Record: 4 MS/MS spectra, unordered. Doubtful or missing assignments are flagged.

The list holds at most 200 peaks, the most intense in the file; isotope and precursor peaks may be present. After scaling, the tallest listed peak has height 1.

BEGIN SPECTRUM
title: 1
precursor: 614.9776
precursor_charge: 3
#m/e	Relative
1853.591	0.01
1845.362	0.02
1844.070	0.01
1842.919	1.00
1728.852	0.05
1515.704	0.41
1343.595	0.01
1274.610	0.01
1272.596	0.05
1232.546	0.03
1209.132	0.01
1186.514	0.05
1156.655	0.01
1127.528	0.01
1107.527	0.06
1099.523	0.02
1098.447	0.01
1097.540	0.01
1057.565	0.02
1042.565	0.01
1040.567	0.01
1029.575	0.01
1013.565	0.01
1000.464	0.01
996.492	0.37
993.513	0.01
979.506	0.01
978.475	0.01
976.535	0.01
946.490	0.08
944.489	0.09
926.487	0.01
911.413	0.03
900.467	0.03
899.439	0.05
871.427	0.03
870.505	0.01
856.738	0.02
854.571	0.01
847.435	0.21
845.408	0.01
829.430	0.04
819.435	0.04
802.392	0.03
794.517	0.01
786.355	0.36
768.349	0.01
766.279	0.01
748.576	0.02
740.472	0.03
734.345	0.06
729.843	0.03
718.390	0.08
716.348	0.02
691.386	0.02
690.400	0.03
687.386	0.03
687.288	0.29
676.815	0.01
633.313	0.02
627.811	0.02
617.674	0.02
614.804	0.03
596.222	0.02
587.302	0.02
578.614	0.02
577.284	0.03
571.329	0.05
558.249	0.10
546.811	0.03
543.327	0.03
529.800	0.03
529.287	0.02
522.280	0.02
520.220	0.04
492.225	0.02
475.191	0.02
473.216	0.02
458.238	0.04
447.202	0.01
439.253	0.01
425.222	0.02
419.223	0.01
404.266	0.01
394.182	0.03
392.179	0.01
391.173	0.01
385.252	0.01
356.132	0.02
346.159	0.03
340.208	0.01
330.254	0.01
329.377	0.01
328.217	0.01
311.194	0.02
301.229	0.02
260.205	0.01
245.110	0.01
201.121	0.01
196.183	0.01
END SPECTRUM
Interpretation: LK[hydroxyisobutyryl]GWFEPIVEDMHR, 0.40; alternatively other, 0.60
Identified fragments:
311.19 b2-NH3
391.17 internal GWF
439.25 internal EPIV
458.24 internal K[hydroxyisobutyryl]GW
520.22 internal GWFE
529.29 b8^2+
543.33 a4
558.25 y4
571.33 b4
577.28 y13^3+
687.29 y5
690.40 a5
718.39 b5
729.84 y11^2+
768.35 y6-H2O
786.36 y6
819.44 a6
829.43 b6-H2O
847.44 b6
899.44 y7
944.49 b7
978.48 y8-H2O
996.49 y8
1029.58 a8
1057.57 b8
1107.53 y9-H2O
1272.60 y10
1515.70 y12
1842.92 precursor

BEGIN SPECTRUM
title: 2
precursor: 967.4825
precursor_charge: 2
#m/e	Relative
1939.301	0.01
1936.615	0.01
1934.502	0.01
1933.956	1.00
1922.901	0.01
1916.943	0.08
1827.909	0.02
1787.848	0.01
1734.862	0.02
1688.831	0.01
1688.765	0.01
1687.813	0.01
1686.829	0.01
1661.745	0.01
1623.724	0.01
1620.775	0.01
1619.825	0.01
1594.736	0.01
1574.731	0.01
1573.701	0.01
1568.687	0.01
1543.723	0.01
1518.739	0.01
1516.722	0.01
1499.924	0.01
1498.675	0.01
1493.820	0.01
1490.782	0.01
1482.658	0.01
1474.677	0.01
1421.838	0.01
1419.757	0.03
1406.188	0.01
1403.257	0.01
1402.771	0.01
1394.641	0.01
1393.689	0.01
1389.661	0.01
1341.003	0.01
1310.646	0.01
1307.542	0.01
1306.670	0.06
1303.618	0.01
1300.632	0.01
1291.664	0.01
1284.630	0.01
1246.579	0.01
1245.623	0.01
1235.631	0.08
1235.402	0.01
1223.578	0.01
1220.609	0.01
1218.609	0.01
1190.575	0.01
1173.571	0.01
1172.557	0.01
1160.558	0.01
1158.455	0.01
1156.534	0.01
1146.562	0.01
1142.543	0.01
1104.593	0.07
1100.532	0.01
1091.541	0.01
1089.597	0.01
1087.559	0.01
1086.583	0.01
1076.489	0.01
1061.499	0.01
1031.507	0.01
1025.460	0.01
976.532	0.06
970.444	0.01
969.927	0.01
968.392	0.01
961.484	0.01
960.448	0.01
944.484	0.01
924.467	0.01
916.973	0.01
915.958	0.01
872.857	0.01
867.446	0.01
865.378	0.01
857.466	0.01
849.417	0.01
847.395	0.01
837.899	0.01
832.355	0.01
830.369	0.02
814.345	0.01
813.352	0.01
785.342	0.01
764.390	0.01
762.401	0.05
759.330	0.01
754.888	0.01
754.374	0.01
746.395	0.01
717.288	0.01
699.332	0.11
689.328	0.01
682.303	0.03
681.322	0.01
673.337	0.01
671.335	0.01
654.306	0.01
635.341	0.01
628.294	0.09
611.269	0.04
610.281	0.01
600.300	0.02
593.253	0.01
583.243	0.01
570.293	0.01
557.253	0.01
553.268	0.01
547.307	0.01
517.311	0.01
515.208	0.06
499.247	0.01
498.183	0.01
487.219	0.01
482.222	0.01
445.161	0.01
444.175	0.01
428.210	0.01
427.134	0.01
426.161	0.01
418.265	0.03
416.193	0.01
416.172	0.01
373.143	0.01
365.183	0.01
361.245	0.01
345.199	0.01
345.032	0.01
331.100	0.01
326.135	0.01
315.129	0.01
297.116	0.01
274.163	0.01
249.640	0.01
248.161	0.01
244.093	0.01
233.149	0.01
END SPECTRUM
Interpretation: AENEALAMQK[hydroxyisobutyryl]QSEGLTK, 0.90
Identified fragments:
244.09 internal EN
248.16 y2
297.12 b3-H2O
315.13 b3
361.25 y3
418.27 y4
426.16 b4-H2O
444.18 b4
487.22 a5
498.18 b5-NH3
515.21 b5
547.31 y5
600.30 a6
610.28 b6-H2O
611.27 b6-NH3
628.29 b6
671.34 a7
681.32 b7-H2O
682.30 b7-NH3
699.33 b7
762.40 y7
813.35 b8-NH3
830.37 b8
867.45 y15^2+
976.53 y8
1086.58 y9-H2O
1087.56 y9-NH3
1104.59 y9
1172.56 b10
1218.61 y10-NH3
1235.63 y10
1300.63 b11
1306.67 y11
1419.76 y12
1490.78 y13
1498.68 b13-H2O
1516.72 b13
1573.70 b14
1619.83 y14
1686.83 b15
1787.85 b16
1933.96 precursor

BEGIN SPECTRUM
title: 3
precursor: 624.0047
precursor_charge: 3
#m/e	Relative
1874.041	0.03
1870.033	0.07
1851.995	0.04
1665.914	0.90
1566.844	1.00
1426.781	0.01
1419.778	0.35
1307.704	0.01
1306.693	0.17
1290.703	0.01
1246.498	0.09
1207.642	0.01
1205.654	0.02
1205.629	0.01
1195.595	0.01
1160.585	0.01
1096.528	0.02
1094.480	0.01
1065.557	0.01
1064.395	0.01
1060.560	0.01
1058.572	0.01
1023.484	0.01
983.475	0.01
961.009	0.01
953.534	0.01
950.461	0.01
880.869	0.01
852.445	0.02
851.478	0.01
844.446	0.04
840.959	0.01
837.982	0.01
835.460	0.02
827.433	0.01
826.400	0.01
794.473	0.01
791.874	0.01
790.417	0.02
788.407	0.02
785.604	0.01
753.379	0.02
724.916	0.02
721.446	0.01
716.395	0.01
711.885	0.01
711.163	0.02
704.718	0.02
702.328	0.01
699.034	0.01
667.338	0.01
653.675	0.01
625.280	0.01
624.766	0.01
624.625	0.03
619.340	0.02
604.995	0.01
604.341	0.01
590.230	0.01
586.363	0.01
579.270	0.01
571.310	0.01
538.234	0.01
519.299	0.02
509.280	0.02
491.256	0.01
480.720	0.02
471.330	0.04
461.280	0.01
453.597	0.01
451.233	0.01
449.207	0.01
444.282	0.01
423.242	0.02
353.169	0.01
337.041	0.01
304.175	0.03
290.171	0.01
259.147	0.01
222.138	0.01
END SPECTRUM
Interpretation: GFVFITFK[hydroxyisobutyryl]EEDPVKK, 0.90
Identified fragments:
423.24 a4
451.23 b4
461.28 internal VFIT
471.33 y4
509.28 internal FITF
586.36 y5
605.00 y14^3+
844.45 y7
1058.57 y8
1205.65 y9
1306.69 y10
1307.70 y10 iso1
1419.78 y11
1566.84 y12
1665.91 y13

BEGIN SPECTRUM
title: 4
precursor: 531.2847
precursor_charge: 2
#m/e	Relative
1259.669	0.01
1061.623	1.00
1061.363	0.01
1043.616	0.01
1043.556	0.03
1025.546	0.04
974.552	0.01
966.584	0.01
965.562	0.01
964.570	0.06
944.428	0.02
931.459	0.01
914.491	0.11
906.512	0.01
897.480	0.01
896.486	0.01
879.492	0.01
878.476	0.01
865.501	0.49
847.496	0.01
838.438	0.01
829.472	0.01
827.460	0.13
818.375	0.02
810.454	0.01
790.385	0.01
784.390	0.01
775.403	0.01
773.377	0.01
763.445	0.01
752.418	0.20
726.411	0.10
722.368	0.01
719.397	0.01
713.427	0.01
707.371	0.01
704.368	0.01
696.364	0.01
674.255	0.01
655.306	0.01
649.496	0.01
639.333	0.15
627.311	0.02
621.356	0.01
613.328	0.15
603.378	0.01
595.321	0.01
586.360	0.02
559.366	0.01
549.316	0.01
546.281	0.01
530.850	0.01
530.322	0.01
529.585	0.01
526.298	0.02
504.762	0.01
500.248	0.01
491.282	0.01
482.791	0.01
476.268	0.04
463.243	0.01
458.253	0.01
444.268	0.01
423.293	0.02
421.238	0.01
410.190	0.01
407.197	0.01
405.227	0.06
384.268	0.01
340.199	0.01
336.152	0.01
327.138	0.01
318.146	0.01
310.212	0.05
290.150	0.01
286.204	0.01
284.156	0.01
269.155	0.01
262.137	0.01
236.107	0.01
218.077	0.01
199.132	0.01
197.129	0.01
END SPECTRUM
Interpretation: FSTLSK[Carboxymethyl]AHL, 0.70; alternatively other, 0.30
Identified fragments:
318.15 b3-H2O
336.15 b3
340.20 y3
405.23 y7-H2O^2+
526.30 y4
595.32 y5-H2O
613.33 y5
722.37 b6
726.41 y6
775.40 b7-H2O
827.46 y7
896.49 y8-H2O
914.49 y8

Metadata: Species sampled: Mus musculus. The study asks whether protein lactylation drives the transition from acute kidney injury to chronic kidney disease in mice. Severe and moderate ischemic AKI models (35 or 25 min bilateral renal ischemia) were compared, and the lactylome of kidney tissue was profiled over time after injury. The proteins underwent trypsin digestion. Source instrument: timsTOF Pro. Fragment peaks have been charge-reduced to 1+ wherever their charge could be determined.